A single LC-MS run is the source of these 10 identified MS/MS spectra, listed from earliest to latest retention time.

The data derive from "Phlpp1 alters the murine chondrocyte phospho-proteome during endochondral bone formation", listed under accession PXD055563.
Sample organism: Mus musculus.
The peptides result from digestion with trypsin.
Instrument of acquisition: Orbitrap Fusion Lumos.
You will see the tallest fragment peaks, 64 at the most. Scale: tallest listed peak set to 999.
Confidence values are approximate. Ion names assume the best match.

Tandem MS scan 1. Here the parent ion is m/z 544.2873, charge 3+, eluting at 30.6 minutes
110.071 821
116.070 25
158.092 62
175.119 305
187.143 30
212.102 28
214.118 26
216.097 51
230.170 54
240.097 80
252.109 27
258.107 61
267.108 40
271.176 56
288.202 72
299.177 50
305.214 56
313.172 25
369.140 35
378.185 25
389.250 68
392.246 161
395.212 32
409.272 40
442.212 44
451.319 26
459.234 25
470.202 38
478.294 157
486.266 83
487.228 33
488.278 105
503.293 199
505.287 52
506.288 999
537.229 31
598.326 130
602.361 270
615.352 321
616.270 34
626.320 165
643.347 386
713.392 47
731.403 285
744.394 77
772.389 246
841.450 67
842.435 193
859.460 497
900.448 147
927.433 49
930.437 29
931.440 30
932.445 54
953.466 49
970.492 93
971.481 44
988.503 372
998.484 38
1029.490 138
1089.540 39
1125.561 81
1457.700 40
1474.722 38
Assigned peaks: 110.071 immonium H | 158.092 y1-17 | 175.119 y1 | 214.118 int VN | 216.097 int NT | 240.097 int EQ-18 | 252.109 int NH | 258.107 int EQ | 267.108 int HE | 271.176 y2-17 | 288.202 y2 | 305.214 tag ion | 313.172 b3-18^2+ | 378.185 b4-17^2+ | 389.250 y3 | 392.246 b1 | 442.212 b5-17^2+ | 478.294 a2 | 486.266 y4-17 | 488.278 b2-18 | 503.293 y4 | 506.288 b2 | 602.361 y5 | 615.352 a3 | 626.320 b3-17 | 643.347 b3 | 713.392 y6-18 | 731.403 y6 | 744.394 a4 | 772.389 b4 | 841.450 y7-18 | 842.435 y7-17 | 859.460 y7 | 900.448 b5 | 970.492 y8-18 | 971.481 y8-17 | 988.503 y8 | 1029.490 b6 | 1125.561 y9
Proposed sequence: (tmtpro)-SNHEQEVNTLR
Est. probability: 99%

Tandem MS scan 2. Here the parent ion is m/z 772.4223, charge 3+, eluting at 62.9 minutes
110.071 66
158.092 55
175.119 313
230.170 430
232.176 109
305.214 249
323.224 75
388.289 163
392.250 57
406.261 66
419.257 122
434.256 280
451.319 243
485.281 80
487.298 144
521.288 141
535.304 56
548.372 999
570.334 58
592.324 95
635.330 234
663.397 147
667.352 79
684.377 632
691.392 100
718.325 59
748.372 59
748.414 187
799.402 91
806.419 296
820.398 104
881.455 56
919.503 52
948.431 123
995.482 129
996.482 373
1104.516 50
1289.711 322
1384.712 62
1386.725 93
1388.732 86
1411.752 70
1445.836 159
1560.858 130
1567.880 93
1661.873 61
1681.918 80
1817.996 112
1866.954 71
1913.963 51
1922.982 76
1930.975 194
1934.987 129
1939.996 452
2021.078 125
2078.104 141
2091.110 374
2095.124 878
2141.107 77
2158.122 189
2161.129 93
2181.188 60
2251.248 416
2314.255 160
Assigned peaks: 158.092 y1-17 | 175.119 y1 | 305.214 tag ion | 406.261 a1 | 434.256 b1 | 487.298 y4 | 535.304 b2 | 570.334 y5-64 | 592.324 b3 | 663.397 a4 | 684.377 y6-64 | 691.392 b4 | 748.372 y6 | 799.402 y7-64 | 806.419 b5 | 919.503 b6 | 1445.836 y10-64 | 1560.858 y11-64 | 1567.880 b9 | 1681.918 b10 | 1817.996 y14-64
Proposed sequence: (tmtpro)-ETGVDLTK(tmtpro)DNM(ox)ALQR
Est. probability: 99%
Source protein: Stress-70 protein, mitochondrial (Hspa9, P38647)
Protein positions: 293-307

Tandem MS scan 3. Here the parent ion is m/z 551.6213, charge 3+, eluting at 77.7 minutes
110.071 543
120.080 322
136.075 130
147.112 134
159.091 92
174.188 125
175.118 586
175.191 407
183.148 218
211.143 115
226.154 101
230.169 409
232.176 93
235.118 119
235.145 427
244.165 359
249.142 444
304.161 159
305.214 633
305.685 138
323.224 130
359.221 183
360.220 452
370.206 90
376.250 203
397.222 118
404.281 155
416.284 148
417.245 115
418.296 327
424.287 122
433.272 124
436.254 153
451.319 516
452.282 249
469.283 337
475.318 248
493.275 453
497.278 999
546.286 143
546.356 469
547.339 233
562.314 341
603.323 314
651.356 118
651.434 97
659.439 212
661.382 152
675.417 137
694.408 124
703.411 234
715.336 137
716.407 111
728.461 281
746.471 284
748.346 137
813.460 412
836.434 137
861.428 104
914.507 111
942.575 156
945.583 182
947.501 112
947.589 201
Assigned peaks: 175.118 y1 | 304.161 y2 | 305.214 tag ion | 433.272 b1 | 546.286 y4 | 562.314 b2 | 661.382 b3 | 748.346 y6 | 861.428 y7
Proposed sequence: (tmtpro)-QEVMISDLEER
Est. probability: 90%
Source protein: Myosin-10 (Myh10, Q61879)
Protein positions: 1032-1042

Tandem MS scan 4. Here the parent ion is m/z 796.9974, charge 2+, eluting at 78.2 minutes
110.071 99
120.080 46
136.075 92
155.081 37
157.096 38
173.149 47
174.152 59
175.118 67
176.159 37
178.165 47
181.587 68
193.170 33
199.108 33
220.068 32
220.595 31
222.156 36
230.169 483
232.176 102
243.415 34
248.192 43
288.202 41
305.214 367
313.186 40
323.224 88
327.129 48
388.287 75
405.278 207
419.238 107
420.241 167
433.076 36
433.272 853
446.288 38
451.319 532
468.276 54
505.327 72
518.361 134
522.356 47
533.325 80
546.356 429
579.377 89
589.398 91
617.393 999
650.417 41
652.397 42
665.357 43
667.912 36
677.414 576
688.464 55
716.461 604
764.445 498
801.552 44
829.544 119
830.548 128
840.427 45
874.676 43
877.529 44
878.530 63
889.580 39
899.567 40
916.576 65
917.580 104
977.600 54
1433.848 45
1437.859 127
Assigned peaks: 305.214 tag ion | 405.278 a1 | 433.272 b1 | 451.319 y1 | 518.361 a2 | 546.356 b2 | 589.398 a3 | 617.393 b3 | 677.414 y3 | 688.464 a4 | 716.461 b4 | 764.445 y4 | 801.552 a5 | 829.544 b5 | 877.529 y5 | 916.576 b6
Proposed sequence: (tmtpro)-QLAVISPEK(tmtpro)
Est. probability: 99%
Source protein: Zinc finger RNA-binding protein (Zfr, O88532)
Protein positions: 831-839

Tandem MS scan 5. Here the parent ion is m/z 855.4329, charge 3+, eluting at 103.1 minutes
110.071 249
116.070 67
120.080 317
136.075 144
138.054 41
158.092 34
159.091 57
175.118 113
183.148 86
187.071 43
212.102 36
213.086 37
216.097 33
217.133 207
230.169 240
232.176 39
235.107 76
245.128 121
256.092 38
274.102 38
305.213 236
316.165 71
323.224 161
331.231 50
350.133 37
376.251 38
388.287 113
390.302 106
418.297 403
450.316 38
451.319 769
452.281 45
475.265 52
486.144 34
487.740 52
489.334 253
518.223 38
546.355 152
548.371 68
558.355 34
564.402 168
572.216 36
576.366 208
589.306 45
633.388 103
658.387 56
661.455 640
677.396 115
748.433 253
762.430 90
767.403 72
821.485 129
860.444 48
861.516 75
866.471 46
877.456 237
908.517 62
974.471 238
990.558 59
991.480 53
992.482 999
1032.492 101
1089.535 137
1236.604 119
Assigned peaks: 120.080 immonium F | 187.071 int GE | 213.086 int DP | 216.097 int ASG | 217.133 int PF-28 | 235.107 int FS | 245.128 int PF | 256.092 int SGE-18 | 274.102 int SGE | 305.213 tag ion | 316.165 int PFA | 331.231 y3^2+ | 350.133 int SDF | 390.302 a1 | 418.297 b1 | 451.319 y1 | 489.334 b2 | 518.223 int PFASD | 548.371 a3 | 558.355 b3-18 | 564.402 y2 | 576.366 b3 | 633.388 b4 | 661.455 y3 | 762.430 b5 | 821.485 y4 | 877.456 b6 | 908.517 y5 | 974.471 b7-18 | 992.482 b7 | 1089.535 b8 | 1236.604 b9
Proposed sequence: (tmtpro)-LASGEDDPFASDFSC(cam)PIK(tmtpro)
Est. probability: 99%
Another precursor seems to contribute: (tmtpro)-FWEVISDEHGIDPTGTYHGDSDLQLER, charge 4, m/z 855.91; its peaks: 175.118 y1 | 658.387 y5 | 767.403 b3 | 860.444 y7 | 866.471 b4 | 1032.492 y9

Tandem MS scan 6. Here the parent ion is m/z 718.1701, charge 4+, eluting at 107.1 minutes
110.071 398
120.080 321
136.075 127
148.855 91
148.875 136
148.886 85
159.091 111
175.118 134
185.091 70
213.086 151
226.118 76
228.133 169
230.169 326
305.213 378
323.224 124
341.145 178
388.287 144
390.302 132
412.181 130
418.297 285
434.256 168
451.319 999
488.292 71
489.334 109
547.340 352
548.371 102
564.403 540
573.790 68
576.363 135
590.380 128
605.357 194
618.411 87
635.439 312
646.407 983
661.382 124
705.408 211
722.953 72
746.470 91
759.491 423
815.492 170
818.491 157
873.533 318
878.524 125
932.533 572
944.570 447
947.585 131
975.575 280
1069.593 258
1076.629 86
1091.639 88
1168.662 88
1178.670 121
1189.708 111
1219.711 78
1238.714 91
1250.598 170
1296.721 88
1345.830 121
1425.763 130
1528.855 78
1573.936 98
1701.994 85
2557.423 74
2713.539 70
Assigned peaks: 110.071 immonium H | 136.075 immonium Y | 305.213 tag ion | 390.302 a1 | 418.297 b1 | 451.319 y1 | 489.334 b2 | 548.371 a3 | 576.363 b3 | 705.408 b4 | 722.953 y7^2+ | 818.491 b5 | 932.533 b6 | 1069.593 b7 | 1168.662 b8 | 1296.721 b9 | 1345.830 y6 | 1425.763 b10 | 1573.936 y8 | 1701.994 y9
Proposed sequence: (tmtpro)-LASELNHVQEVLEGYK(tmtpro)K(tmtpro)
Est. probability: 99%

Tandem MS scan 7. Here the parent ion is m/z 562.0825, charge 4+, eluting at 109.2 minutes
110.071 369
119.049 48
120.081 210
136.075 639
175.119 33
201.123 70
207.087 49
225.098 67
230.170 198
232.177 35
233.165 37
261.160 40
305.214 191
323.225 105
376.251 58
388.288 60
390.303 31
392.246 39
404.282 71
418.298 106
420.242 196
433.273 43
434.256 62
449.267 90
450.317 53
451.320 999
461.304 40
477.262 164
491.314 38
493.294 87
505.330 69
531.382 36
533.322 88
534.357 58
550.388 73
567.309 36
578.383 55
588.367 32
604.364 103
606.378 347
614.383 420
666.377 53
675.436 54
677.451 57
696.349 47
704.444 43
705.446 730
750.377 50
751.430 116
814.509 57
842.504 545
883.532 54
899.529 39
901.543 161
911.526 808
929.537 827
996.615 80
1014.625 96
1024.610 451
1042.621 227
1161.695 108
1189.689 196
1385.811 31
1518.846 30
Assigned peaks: 110.071 immonium H | 120.081 immonium F | 136.075 immonium Y | 201.123 int SL | 207.087 int HS-18 | 225.098 int HS | 233.165 int LF-28 | 261.160 int LF | 305.214 tag ion | 392.246 b1 | 451.320 y1 | 493.294 b2 | 578.383 a3 | 588.367 b3-18 | 606.378 b3 | 614.383 y2 | 677.451 a4 | 705.446 b4 | 814.509 a5 | 842.504 b5 | 901.543 a6 | 911.526 b6-18 | 929.537 b6 | 1014.625 a7 | 1024.610 b7-18 | 1042.621 b7 | 1161.695 a8 | 1189.689 b8 | 1385.811 b10-18 | 1518.846 b11
Proposed sequence: (tmtpro)-STLVHSLFLTDLYK(tmtpro)
Est. probability: 99%

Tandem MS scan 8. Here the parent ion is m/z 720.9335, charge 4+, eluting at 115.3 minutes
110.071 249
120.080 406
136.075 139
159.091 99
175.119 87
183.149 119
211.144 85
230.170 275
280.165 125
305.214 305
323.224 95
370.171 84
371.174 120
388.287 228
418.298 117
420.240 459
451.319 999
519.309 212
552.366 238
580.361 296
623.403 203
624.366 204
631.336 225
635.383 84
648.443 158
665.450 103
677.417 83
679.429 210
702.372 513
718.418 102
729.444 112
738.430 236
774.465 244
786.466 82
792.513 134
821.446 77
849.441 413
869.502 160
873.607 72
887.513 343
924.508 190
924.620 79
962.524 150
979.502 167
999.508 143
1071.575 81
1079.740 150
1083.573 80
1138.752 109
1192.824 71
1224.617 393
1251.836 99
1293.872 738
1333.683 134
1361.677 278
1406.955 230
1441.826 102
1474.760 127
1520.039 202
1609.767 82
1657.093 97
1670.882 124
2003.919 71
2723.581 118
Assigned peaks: 110.071 immonium H | 120.080 immonium F | 305.214 tag ion | 420.240 b1 | 451.319 y1 | 631.336 b3 | 702.372 b4 | 821.446 a5 | 849.441 b5 | 962.524 b6 | 1079.740 y4 | 1192.824 y5 | 1224.617 b8 | 1293.872 y6 | 1333.683 a9 | 1361.677 b9 | 1406.955 y7 | 1474.760 b10 | 1520.039 y8 | 1657.093 y9 | 1670.882 b12-18
Proposed sequence: (tmtpro)-DPNAFLFDHLLTLK(tmtpro)PVK(tmtpro)
Est. probability: 99%
Source protein: Eukaryotic translation initiation factor 3 subunit M (Eif3m, Q99JX4)
Protein positions: 214-230

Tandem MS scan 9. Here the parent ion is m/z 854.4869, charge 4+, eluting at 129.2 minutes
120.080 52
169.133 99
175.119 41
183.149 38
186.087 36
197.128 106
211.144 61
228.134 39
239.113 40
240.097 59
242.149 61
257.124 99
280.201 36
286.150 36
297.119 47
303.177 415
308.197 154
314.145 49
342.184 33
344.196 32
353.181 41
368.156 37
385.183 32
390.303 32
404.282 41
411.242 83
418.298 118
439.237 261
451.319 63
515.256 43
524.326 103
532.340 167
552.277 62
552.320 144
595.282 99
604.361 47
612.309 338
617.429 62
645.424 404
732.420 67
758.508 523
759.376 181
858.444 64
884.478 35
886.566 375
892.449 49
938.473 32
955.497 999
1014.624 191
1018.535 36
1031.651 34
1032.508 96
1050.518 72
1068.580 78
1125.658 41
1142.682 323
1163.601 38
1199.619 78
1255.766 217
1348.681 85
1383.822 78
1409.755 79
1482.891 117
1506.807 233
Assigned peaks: 120.080 immonium F | 169.133 int PV-28 | 175.119 y1 | 183.149 int LP-28 | 186.087 int QG | 197.128 int PV | 211.144 int LP | 228.134 int NL | 242.149 int LQ | 257.124 int QQ | 286.150 y2-17 | 303.177 y2 | 308.197 int LPP | 314.145 int QGQ | 342.184 int PLM | 344.196 int PVF | 385.183 int QQQ | 390.303 a1 | 418.298 b1 | 439.237 int PPLM | 515.256 y4 | 532.340 b2 | 552.320 int PPLMI | 595.282 y5-17 | 612.309 y5 | 617.429 a3 | 645.424 b3 | 758.508 b4 | 759.376 y6 | 858.444 y7 | 886.566 b5 | 938.473 y8-17 | 955.497 y8 | 1014.624 b6 | 1068.580 y9 | 1125.658 b7-17 | 1142.682 b7 | 1199.619 y10 | 1255.766 b8 | 1383.822 b9 | 1409.755 y12 | 1482.891 b10 | 1506.807 y13
Proposed sequence: (tmtpro)-INLLQQQIQVQGQLPPLMIPVFPPDQR
Est. probability: 99%
Source protein: Transcription factor SOX-5 (Sox5, P35710)
Protein positions: 262-288

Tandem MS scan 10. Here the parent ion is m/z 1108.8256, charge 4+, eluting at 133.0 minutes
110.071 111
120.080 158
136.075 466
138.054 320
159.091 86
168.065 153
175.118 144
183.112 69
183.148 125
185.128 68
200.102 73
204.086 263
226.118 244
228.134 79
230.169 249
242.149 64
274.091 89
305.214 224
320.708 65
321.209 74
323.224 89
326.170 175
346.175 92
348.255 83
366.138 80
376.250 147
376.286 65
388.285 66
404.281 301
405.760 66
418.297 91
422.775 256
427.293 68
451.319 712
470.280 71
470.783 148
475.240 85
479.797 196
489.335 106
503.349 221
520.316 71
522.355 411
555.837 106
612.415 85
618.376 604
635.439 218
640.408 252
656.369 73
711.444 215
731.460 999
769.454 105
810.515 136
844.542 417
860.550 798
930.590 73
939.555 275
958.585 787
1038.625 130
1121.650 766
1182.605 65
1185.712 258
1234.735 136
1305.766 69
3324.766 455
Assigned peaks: 120.080 immonium F | 136.075 immonium Y | 185.128 int LA | 226.118 int PQ | 228.134 int LN | 242.149 int QL | 305.214 tag ion | 326.170 int PLD | 348.255 a1 | 376.250 b1 | 451.319 y1 | 489.335 b2 | 522.355 y2 | 618.376 b3 | 635.439 y3 | 731.460 b4 | 844.542 b5 | 860.550 y5 | 930.590 a6 | 958.585 b6 | 1121.650 b7 | 1185.712 y8 | 1234.735 b8 | 1305.766 b9
Proposed sequence: (tmtpro)-ALELLNYLAALNDDGDLTELGSM(ox)M(ox)AEFPLDPQLAK(tmtpro)
Est. probability: 90%
Source protein: ATP-dependent RNA helicase DHX15 (Dhx15, O35286)
Protein positions: 539-573